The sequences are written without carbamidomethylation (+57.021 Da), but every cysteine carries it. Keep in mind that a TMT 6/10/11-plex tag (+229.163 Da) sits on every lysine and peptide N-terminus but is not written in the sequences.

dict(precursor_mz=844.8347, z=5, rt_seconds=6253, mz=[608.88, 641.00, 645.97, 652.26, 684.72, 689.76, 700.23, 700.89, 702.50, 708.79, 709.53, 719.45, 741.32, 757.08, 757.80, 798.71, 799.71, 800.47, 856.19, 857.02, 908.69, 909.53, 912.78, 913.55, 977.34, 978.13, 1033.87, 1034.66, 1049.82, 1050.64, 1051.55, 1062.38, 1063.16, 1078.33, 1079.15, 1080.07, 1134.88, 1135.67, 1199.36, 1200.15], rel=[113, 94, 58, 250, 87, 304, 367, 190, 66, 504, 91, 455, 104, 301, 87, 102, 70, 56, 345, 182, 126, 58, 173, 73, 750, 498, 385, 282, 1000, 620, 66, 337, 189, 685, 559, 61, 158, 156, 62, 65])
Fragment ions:
1078.33 y7
1049.82 y17²⁺
1134.88 y19²⁺ +IG
1199.36 y20²⁺ +E
641.00 b7²⁺
684.72 b8²⁺ +S
798.71 b10²⁺ +LD
912.78 b12²⁺ +DL
1033.87 b14²⁺ +EI
1062.38 b15²⁺ +G
700.23 b2 or y17³⁺
1079.15 y7 M+1
Plausible peptides:
  KISENSYSLDDLEIGPGQLSSSTFDSEKNESR - high, 90%
Molecular formula: C172[13C]12H294N43[15N]3O66 | Theoretical neutral mass: 4219.1377 Da | Share of listed intensity explained: 40% | From protein: LIM domain and actin-binding protein 1 (LIMA1, Q9UHB6) | Measured neutral mass: 4219.137 Da

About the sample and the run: The analysed material came from Homo sapiens. Enzyme: trypsin. The measurements used Orbitrap Fusion Lumos as the mass spectrometer and CID for fragmentation. Expect fragment mass errors of up to 0.5 m/z.